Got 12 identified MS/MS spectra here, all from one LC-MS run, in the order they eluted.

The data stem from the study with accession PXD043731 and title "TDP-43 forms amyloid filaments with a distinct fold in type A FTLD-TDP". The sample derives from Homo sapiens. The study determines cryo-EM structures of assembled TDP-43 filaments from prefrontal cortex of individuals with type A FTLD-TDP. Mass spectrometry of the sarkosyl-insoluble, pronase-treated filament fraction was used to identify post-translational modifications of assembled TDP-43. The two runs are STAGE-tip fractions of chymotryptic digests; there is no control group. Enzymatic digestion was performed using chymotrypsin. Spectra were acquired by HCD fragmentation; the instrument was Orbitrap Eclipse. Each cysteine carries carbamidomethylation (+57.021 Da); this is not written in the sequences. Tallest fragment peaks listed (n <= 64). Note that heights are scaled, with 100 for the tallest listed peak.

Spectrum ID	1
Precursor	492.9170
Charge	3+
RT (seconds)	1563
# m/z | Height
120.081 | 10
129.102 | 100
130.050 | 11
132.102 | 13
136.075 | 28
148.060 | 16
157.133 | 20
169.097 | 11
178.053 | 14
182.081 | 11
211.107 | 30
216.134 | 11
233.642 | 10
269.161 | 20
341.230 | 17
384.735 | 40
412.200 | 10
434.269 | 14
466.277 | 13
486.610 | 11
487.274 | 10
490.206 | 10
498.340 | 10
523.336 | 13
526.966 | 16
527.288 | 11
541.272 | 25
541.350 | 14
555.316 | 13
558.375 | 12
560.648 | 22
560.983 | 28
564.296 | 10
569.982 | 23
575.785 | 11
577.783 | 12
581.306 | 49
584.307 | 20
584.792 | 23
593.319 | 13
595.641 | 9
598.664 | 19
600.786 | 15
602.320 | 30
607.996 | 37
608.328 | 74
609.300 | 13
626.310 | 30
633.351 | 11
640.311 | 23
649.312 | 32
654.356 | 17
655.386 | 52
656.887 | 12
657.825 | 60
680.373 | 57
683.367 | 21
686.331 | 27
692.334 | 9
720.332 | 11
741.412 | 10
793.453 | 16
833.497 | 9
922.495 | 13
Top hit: KCGSGPVHISGQHL - 0.90
Calculated mass: 1475.7303 Da | Error: -0.8 ppm
Identified fragments: 132.10 y1, 269.16 y2, 412.20 b8^2, 490.21 b5, 541.27 y5, 654.36 y6, 686.33 b7

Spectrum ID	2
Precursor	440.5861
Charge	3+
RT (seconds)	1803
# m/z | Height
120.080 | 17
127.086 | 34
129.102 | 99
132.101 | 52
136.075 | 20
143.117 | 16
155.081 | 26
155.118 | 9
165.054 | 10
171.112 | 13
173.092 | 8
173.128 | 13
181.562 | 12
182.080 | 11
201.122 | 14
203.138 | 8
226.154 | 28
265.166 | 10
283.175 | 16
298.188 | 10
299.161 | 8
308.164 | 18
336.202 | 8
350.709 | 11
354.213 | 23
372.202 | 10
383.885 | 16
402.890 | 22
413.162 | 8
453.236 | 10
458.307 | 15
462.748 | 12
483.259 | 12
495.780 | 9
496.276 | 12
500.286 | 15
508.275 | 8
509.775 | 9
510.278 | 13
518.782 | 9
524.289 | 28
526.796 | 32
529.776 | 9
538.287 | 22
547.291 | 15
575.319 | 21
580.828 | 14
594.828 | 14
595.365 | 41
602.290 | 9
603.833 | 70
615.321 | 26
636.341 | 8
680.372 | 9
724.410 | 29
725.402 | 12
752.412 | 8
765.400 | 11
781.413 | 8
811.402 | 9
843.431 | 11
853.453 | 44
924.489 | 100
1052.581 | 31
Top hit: IGPKAEEHRGLL - 0.99
Calculated mass: 1318.7357 Da | Error: +0.6 ppm
Identified fragments: 127.09 int. GP-CO, 132.10 y1, 143.12 a2, 155.08 int. GP, 171.11 b2, 226.15 int. PK, 283.18 int. GPK, 298.19 y5^2, 354.21 int. GPKA, 383.89 y10^3, 402.89 y11^3, 458.31 y4, 462.75 y8^2, 509.78 b9^2, 526.80 y9^2, 529.78 b10-NH3^2, 538.29 b10^2, 575.32 y10^2, 594.83 b11^2, 595.37 y5, 603.83 y11^2, 724.41 y6, 853.45 y7, 924.49 y8, 1052.58 y9

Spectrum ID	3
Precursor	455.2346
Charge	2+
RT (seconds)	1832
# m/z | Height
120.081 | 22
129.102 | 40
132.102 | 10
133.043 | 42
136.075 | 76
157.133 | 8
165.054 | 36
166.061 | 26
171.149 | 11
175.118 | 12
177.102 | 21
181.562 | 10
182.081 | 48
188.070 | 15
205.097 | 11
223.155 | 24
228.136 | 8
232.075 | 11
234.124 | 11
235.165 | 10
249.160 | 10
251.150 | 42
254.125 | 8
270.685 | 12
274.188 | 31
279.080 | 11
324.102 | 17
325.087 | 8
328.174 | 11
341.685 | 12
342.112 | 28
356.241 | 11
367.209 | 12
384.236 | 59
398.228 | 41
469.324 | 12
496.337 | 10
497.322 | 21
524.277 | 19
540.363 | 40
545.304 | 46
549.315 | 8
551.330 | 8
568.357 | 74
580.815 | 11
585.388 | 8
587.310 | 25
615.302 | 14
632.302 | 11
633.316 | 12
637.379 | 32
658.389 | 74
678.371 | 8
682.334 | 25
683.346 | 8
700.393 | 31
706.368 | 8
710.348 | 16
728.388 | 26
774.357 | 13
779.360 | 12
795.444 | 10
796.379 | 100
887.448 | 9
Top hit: INRIACY - 0.99
Calculated mass: 908.4538 Da | Error: +0.9 ppm
Identified fragments: 133.04 C(cam) immonium, 136.08 Y immonium, 182.08 y1, 228.14 b2, 249.16 b4^2, 324.10 y2-H2O, 342.11 y2, 356.24 a3, 367.21 b3-NH3, 384.24 b3, 469.32 a4, 497.32 b4, 540.36 a5, 551.33 b5-NH3, 568.36 b5, 682.33 y5, 700.39 a6, 728.39 b6, 779.36 y6-NH3, 796.38 y6

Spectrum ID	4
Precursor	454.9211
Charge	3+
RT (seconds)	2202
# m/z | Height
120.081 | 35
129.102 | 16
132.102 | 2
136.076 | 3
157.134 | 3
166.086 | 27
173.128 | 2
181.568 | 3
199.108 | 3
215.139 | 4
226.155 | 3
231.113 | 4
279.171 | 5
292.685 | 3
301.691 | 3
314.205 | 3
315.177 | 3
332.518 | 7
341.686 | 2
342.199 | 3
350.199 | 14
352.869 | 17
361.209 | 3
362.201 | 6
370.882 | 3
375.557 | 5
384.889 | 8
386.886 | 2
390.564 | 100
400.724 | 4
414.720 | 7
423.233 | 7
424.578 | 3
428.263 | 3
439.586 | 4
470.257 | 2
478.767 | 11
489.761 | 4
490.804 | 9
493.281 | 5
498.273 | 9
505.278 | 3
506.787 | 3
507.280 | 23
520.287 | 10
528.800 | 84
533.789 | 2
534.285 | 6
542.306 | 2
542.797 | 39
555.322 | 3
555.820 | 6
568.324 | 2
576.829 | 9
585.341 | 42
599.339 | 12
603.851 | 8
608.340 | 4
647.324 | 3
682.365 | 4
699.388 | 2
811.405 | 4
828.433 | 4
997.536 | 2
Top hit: RASLRDEKGALF - 0.99
Calculated mass: 1361.7415 Da | Error: -0.1 ppm
Identified fragments: 120.08 F immonium, 166.09 y1, 279.17 y2, 292.69 b5^2, 315.18 b3, 341.69 b6-NH3^2, 350.20 b6^2, 414.72 b7^2, 428.26 b4, 470.26 b8-NH3^2, 478.77 b8^2, 498.27 b9-H2O^2, 507.28 b9^2, 533.79 b10-H2O^2, 534.29 b10-NH3^2, 542.80 b10^2, 599.34 b11^2, 682.37 b6-NH3, 699.39 b6, 811.41 b7-NH3, 828.43 b7

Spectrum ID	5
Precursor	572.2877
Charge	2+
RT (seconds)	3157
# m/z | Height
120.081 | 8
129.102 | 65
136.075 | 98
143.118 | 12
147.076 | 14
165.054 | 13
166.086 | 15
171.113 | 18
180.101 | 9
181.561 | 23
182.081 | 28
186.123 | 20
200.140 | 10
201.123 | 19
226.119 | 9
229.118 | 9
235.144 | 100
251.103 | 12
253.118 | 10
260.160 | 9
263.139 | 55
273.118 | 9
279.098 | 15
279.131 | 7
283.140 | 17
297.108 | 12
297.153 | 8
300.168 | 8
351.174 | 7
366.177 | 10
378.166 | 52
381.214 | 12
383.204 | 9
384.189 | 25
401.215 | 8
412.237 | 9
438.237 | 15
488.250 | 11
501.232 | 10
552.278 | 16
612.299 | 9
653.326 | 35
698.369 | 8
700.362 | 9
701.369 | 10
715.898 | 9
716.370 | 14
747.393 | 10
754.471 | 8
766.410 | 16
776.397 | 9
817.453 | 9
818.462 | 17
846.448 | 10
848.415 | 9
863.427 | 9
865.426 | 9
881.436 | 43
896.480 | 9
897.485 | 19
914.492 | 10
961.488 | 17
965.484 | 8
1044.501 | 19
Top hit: VYDITNGKSF - 0.99
Calculated mass: 1142.5608 Da | Error: +0.1 ppm
Identified fragments: 120.08 F immonium, 136.08 Y immonium, 166.09 y1, 186.12 int. GK, 201.12 int. DI-CO, 229.12 int. DI, 235.14 a2, 251.10 int. YD-CO, 253.12 y2, 263.14 b2, 273.12 int. TNG, 279.10 int. YD, 300.17 int. NGK, 378.17 b3, 381.21 y3, 401.22 int. TNGK, 438.24 y4, 552.28 y5, 653.33 y6, 766.41 y7, 863.43 y8-H2O, 881.44 y8, 1044.50 y9

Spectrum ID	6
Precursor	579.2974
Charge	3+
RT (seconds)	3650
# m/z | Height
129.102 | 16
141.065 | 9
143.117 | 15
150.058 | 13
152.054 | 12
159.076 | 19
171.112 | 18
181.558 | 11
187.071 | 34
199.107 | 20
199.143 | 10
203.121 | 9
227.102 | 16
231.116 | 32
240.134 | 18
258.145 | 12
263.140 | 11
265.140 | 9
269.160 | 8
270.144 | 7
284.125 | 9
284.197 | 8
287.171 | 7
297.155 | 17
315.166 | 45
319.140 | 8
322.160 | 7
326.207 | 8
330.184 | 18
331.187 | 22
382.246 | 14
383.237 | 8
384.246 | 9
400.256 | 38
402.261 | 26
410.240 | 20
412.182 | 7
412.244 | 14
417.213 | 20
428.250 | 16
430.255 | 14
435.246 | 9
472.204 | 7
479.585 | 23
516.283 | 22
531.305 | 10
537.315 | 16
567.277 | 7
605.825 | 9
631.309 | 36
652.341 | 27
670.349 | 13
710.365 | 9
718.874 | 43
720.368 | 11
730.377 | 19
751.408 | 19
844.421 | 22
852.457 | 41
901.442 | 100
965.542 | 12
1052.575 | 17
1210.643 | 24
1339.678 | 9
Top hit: GELPEGTSITVDSKRF - 0.90
Calculated mass: 1734.8788 Da | Error: -4.9 ppm
Identified fragments: 159.08 a2, 187.07 b2, 269.16 y4^2, 284.13 int. PEG, 472.20 int. PEGTS, 479.59 y13^3, 537.32 y4, 605.83 y11^2, 652.34 y5, 670.35 y12^2, 710.37 y13-NH3^2, 718.87 y13^2, 751.41 y6, 852.46 y7, 965.54 y8, 1052.58 y9, 1210.64 y11, 1339.68 y12

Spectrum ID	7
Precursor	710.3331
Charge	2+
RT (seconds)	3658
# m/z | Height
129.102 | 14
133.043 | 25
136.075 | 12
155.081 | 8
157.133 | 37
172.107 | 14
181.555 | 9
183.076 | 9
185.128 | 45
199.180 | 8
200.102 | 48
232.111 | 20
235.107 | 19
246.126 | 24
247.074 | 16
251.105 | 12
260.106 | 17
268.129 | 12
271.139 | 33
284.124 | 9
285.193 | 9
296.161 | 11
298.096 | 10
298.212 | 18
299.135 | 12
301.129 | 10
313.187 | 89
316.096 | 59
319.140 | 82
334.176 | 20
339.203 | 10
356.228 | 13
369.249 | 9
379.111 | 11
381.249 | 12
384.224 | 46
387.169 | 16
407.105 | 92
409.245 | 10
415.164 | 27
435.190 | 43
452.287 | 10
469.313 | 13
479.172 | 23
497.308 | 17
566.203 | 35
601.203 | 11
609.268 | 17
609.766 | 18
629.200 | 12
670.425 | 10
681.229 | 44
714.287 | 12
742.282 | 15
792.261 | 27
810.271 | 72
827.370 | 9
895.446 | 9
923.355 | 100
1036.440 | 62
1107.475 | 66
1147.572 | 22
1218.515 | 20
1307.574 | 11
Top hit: LAQALLEDSCHY - 0.99
Calculated mass: 1418.6500 Da | Error: +1.1 ppm
Identified fragments: 133.04 C(cam) immonium, 136.08 Y immonium, 157.13 a2, 172.11 int. AQ-CO, 185.13 b2, 200.10 int. AQ, 271.14 int. AQA, 285.19 a3, 296.16 b3-NH3, 298.10 int. CH, 298.21 int. ALL, 301.13 y2-H2O, 313.19 b3, 319.14 y2, 356.23 a4, 384.22 b4, 469.31 a5, 479.17 y3, 497.31 b5, 566.20 y4, 609.27 y10-H2O^2, 609.77 y10-H2O^2 iso1, 681.23 y5, 792.26 y6-H2O, 810.27 y6, 923.36 y7, 1036.44 y8, 1107.48 y9, 1218.52 y10-NH3

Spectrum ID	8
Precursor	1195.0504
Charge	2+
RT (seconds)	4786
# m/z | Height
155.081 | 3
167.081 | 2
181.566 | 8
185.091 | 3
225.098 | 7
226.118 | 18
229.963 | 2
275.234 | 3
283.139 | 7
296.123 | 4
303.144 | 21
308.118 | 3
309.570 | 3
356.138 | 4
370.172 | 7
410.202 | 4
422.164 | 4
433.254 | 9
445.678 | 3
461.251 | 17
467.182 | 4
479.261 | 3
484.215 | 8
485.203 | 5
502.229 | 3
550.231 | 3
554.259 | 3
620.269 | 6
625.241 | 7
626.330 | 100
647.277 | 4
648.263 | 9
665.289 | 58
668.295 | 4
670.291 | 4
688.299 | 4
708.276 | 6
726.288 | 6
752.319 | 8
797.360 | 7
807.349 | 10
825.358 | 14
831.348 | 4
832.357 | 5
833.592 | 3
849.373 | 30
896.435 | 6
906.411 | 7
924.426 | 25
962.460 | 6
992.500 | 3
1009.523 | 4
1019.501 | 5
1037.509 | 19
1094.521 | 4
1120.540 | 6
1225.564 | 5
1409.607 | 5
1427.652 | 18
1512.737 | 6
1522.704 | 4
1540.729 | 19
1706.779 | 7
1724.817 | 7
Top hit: HSMGPDTVVITSSDLPSPQGSNY - 0.99
Calculated mass: 2388.0904 Da | Error: -1.7 ppm
Identified fragments: 155.08 int. GP, 167.08 int. PS-H2O, 185.09 int. PS, 225.10 b2, 226.12 int. PQ, 283.14 int. PQG, 296.12 y2, 356.14 b3, 370.17 int. SPQG, 410.20 int. PSPQ, 422.16 y4-H2O, 484.22 int. PQGSN, 550.23 y5-H2O, 554.26 int. PSPQGS, 625.24 b6, 647.28 y6-H2O, 648.26 y6-NH3, 665.29 y6, 708.28 b7-H2O, 726.29 b7, 752.32 y7, 797.36 a8, 807.35 b8-H2O, 825.36 b8, 832.36 y8-NH3, 849.37 y8, 896.44 a9, 906.41 b9-H2O, 924.43 b9, 962.46 y9, 1019.50 b10-H2O, 1037.51 b10, 1120.54 b11-H2O, 1427.65 b14, 1512.74 a15, 1522.70 b15-H2O, 1540.73 b15, 1724.82 b17

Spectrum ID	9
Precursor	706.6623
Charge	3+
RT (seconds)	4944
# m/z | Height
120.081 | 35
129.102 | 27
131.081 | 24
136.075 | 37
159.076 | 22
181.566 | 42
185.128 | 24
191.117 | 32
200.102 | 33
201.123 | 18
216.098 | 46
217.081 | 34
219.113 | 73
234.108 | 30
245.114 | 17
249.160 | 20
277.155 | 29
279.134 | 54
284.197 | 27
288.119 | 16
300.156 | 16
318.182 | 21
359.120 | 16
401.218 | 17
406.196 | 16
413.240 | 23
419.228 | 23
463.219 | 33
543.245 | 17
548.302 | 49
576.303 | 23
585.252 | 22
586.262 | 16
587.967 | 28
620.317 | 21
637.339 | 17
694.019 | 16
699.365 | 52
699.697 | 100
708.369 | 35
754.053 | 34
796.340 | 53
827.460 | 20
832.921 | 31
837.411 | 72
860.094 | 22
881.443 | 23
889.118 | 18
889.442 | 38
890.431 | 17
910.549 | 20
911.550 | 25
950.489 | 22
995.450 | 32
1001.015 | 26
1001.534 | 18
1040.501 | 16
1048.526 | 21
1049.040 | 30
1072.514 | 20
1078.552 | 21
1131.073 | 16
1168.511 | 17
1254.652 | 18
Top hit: NANHPDFPM[Oxidation]QIEQLERY - 0.90
Calculated mass: 2116.9636 Da | Error: +0.7 ppm
Identified fragments: 120.08 F immonium, 136.08 Y immonium, 708.37 y5, 796.34 b7, 837.41 y6, 950.49 y7, 1078.55 y8

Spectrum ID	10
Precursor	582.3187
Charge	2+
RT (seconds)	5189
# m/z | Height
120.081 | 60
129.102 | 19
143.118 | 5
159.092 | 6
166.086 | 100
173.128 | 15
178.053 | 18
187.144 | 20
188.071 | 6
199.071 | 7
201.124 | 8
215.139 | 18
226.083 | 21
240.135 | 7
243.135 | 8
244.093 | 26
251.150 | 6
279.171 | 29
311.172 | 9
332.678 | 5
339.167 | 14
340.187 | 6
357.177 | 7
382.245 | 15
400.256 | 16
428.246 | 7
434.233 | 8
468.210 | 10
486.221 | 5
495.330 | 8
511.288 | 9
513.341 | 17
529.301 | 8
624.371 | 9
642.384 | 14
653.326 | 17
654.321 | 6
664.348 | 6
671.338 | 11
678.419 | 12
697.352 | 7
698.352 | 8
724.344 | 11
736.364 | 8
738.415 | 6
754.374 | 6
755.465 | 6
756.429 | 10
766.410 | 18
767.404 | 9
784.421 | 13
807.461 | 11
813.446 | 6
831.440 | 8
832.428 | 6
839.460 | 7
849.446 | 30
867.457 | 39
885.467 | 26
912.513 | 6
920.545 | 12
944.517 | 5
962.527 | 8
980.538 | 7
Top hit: ENLEKGITLF - 0.99
Calculated mass: 1162.6234 Da | Error: -0.5 ppm
Identified fragments: 120.08 F immonium, 166.09 y1, 187.14 int. IT-CO, 215.14 int. IT, 226.08 b2-H2O, 243.14 int. LE, 244.09 b2, 279.17 y2, 339.17 b3-H2O, 357.18 b3, 400.26 int. KGIT, 434.23 b8-H2O^2, 468.21 b4-H2O, 486.22 b4, 653.33 b6-H2O, 671.34 b6, 678.42 y6, 756.43 a7, 766.41 b7-H2O, 784.42 b7, 807.46 y7, 867.46 b8-H2O, 885.47 b8, 920.55 y8, 980.54 b9-H2O

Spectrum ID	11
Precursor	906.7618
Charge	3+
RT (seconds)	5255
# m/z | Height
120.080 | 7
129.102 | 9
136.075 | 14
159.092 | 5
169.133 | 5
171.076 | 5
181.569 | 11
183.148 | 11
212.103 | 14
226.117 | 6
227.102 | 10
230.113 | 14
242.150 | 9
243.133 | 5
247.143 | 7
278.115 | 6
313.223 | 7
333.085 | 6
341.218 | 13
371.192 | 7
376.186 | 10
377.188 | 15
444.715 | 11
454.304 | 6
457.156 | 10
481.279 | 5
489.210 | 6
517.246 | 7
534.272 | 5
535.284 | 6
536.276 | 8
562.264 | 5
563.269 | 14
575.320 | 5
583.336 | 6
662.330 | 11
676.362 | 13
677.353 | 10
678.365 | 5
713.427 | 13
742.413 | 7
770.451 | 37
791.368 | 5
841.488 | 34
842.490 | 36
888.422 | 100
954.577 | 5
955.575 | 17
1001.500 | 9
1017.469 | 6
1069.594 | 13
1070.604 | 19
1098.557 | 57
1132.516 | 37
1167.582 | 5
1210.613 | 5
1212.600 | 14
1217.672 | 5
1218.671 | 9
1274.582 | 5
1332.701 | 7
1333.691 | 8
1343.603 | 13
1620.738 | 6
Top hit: KAIFDTPDEDPNYNPLPEERPGGF - 0.99
Calculated mass: 2717.2609 Da | Error: +1.0 ppm
Identified fragments: 120.08 F immonium, 136.08 Y immonium, 212.10 int. PN, 227.10 int. PE, 278.12 int. NY, 313.22 b3, 376.19 int. IFD, 377.19 y4, 444.72 y8^2, 457.16 int. PDED, 489.21 int. PNYN, 575.32 b5, 662.33 y6, 676.36 b6, 791.37 y7, 888.42 y8, 1001.50 y9, 1098.56 y10, 1132.52 b10, 1212.60 y11, 1343.60 b12, 1620.74 b14
Probable co-eluting peptide: GCDM[Oxidation]DFDIAGPSIRGAL (2+), giving 333.09 b3, 713.43 y7, 770.45 y8, 841.49 y9, 954.58 y10, 1069.59 y11

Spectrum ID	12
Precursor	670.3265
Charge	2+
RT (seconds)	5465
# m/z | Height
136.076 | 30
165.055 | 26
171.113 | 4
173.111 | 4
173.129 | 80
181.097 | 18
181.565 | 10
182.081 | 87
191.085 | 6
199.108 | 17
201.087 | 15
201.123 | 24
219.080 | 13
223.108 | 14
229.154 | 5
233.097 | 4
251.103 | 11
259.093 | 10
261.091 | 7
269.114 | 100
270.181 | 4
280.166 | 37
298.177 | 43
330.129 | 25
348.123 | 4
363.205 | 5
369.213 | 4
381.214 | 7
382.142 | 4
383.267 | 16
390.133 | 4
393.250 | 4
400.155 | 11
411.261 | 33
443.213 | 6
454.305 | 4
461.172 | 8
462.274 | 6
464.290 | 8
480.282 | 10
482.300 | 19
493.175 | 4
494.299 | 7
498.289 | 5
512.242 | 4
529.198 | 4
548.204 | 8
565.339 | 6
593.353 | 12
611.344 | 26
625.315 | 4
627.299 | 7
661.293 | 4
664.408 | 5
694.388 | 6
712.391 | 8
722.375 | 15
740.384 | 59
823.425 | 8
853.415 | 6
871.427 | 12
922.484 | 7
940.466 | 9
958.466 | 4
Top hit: TVPTVIAEEMSY - 0.99
Calculated mass: 1338.6377 Da | Error: +0.5 ppm
Identified fragments: 136.08 Y immonium, 171.11 int. PT-CO, 173.13 a2, 181.10 int. PT-H2O, 182.08 y1, 191.09 int. MS-CO, 199.11 int. PT, 201.09 int. AE, 201.12 b2, 219.08 int. MS, 233.10 int. EM-CO, 251.10 y2-H2O, 259.09 int. EE, 261.09 int. EM, 269.11 y2, 270.18 a3, 280.17 b3-H2O, 298.18 b3, 330.13 int. AEE, 348.12 int. EMS, 381.21 b4-H2O, 382.14 y3-H2O, 390.13 int. EEM, 400.16 y3, 411.26 int. PTVI, 443.21 int. IAEE, 461.17 int. AEEM, 480.28 b5-H2O, 482.30 int. PTVIA, 498.29 b5, 529.20 y4, 611.34 int. PTVIAE, 664.41 b7-H2O, 922.48 b9-H2O